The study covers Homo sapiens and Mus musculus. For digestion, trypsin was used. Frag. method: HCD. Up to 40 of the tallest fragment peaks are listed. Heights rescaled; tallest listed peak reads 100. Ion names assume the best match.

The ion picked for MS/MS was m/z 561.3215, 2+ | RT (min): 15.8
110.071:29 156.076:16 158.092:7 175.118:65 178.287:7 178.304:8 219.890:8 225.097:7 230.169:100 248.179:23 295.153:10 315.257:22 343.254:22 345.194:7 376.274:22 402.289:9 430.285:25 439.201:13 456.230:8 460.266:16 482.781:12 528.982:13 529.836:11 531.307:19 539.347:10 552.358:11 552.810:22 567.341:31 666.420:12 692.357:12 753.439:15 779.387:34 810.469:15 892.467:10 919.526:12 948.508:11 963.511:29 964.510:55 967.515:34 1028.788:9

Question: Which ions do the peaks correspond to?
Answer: 175.118 -> y1 +R, 456.230 -> y4 +SGH, 692.357 -> y6 +HV, 779.387 -> y7 +S, 343.254 -> b1 +[TMT6plex]-L, 430.285 -> b2 +S, 567.341 -> b3 +H, 666.420 -> b4 +V, 753.439 -> b5 +S, 810.469 -> b6 +G, 158.092 -> y1-17, 295.153 -> y2-17, 439.201 -> y4-17, 315.257 -> a1, 402.289 -> a2, 539.347 -> a3, 552.810 -> parent-17^2+, 225.097 -> int SH, 110.071 -> H immonium, 230.169 -> intact tag

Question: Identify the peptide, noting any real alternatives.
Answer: [TMT6plex]-LSHVSGHR [0.99]